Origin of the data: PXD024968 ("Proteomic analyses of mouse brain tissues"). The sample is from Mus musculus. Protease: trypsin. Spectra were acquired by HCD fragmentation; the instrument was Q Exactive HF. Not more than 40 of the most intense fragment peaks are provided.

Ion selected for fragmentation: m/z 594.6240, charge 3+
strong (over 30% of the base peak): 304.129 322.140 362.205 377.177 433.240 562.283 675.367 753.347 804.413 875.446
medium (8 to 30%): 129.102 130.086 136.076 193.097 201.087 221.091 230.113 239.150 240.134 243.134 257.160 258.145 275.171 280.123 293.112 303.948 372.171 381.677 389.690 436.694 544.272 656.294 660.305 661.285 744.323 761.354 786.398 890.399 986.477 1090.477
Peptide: QKYEETQAELEASQK
Match confidence: 0.99
Modified residues: none; Molecular formula: C75H120N20O30; Precursor mass error: +1.3 ppm; Explained intensity: 61%; Protein: Myosin-4 (Myh4, Q5SX39); Taxon: Mus musculus
Peak annotations: 129.102 = y1-H2O, 130.086 = y1-NH3, 136.076 = imm(Y), 201.087 = internal AE, 230.113 = internal TQ, 239.150 = b2-H2O, 240.134 = b2-NH3, 243.134 = internal EL, 257.160 = b2, 258.145 = y2-NH3, 275.171 = y2, 293.112 = internal YE, 362.205 = y3, 433.240 = y4, 544.272 = y5-H2O, 562.283 = y5, 661.285 = b5-NH3, 675.367 = y6, 761.354 = b6-H2O, 786.398 = y7-H2O, 804.413 = y7, 875.446 = y8, 986.477 = y9-NH3, 1090.477 = b9-NH3